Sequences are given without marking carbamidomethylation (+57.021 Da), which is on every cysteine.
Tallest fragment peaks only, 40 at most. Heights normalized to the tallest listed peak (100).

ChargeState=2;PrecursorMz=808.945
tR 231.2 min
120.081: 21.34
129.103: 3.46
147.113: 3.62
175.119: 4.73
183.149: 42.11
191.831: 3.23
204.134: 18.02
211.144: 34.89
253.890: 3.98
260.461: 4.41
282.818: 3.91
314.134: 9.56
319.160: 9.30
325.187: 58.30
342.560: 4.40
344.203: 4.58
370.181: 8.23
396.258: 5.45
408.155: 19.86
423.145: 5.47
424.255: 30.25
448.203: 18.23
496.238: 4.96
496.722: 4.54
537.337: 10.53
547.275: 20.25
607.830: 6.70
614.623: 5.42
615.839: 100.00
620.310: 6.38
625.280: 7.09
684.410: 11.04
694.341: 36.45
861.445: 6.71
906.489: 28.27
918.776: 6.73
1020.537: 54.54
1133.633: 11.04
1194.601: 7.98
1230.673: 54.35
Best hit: CLIPLNVLFVEDGK, very strong, 99%
Modifications: only the fixed ones; Formula: C74H121N17O21S; Monoisotopic mass: 1615.8644 Da; From protein: AP-2 complex subunit beta (AP2B1, P63010); Residues: 818-831; Species: Homo sapiens; Stretches of unproven order: C1-I3, V7-L8
Explained peaks: 120.081 -> imm. F, 129.103 -> y1-H2O+, 147.113 -> y1+, 183.149 -> internal-IP-CO, 204.134 -> y2+, 211.144 -> internal-IP, 319.160 -> y3+, 325.187 -> internal-PLN, 424.255 -> internal-PLNV, 448.203 -> y4+, 537.337 -> internal-PLNVL, 547.275 -> y5+, 615.839 -> y11++, 684.410 -> internal-PLNVLF, 694.341 -> y6+, 906.489 -> y8+, 1020.537 -> y9+, 1133.633 -> y10+, 1230.673 -> y11+

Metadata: The sample comes from Homo sapiens. Conditions of this sample: material: peripheral blood mononuclear cell nuclear extract; treatment: none (nuclear proteome); extract: nuclear extract, FASP digest; method: label-free, SAX fractionation; fraction: SAX pH 5. Fragmentation was done with HCD.